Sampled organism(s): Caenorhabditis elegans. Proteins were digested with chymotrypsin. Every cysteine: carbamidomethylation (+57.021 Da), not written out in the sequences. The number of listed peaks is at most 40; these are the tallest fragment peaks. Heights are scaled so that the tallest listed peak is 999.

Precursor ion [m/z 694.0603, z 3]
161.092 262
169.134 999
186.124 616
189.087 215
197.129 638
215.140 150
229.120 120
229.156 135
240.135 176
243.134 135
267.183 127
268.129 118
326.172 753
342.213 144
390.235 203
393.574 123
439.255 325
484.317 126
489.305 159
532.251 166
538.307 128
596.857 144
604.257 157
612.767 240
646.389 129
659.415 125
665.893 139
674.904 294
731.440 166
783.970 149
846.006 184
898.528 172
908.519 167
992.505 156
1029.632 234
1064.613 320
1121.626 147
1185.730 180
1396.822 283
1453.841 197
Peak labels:
mz,ion
390.24,y(4)
489.31,y(5) +V
659.42,y(7) +LG
1029.63,y(10) +EKI
1185.73,y(12) +GV
1396.82,y(14) +PN
1453.84,y(15) +G
783.97,y(16)++ +L
189.09,b(2) +ST
268.13,b(3)-H2O
161.09,a(2)
326.17,int PVE
342.21,int GVGK
439.26,int PVEL
484.32,int EKIL
Peptide call: STPVELGPNGVEKILGVGKVS, probability 90%
Formula: C92H158N24O30; Calculated mass: 2079.1576 Da; Precursor mass error: +0.7 ppm; Share of listed intensity explained: 37%; Bond coverage: 9 of 20; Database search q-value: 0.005; From protein: Malate dehydrogenase, mitochondrial (mdh-2, O02640); Location: 293-313; Neutral mass: 2079.159 Da; Termini: one end was not made by the enzyme; Stretches of unproven order: S1-T2, P3-E5, P8-N9, G10-V11, E12-I14, L15-G16, G18-S21